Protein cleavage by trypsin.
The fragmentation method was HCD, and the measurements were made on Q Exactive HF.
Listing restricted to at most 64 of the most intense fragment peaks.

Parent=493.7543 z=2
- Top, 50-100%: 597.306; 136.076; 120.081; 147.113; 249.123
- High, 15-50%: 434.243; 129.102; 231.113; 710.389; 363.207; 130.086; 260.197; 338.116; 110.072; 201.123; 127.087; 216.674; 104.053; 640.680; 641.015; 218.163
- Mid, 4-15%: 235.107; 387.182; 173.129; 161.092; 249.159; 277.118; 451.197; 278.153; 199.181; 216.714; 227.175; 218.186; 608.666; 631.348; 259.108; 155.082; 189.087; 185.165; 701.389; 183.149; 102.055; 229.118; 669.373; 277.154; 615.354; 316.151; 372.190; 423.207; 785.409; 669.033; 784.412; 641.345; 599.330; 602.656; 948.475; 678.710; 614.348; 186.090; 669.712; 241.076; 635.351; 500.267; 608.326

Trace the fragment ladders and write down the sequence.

Neutral mass 985.494 Da (precursor m/z 493.7543, 2+).

The y ladder begins at 19.018 (water plus a proton) and is read from the C-terminus:
y1 147.113: +128.095 = K
y2 260.197: +113.084 = L/I
y3 363.207: +103.010 = C
y4 434.243: +71.036 = A
y5 597.306: +163.063 = Y
y6 710.389: +113.083 = L/I
Between the last y ion and the whole peptide (MH+): 276.11 = a gap, perhaps E + F

These steps get as far as <gap 276.11>LYACLK, leaving the gaps open. Mass does not tell L from I, so L stands for either.

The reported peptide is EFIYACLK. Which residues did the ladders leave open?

EF accounts for the 276.11 gap (calc. 276.111).
Calculated mass 985.494 Da; observed 985.494 Da.

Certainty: 99%
Peak annotations: 102.055 (a1); 120.081 (Imm-F); 129.102 (y1-H2O); 130.086 (y1-NH3); 136.076 (Imm-Y); 147.113 (y1); 235.107 (internal YA); 249.123 (a2); 249.159 (internal IY-CO); 259.108 (b2-H2O); 260.197 (y2); 277.118 (b2); 277.154 (internal IY); 338.116 (internal YAC); 363.207 (y3); 372.190 (b3-H2O); 434.243 (y4); 597.306 (y5); 710.389 (y6)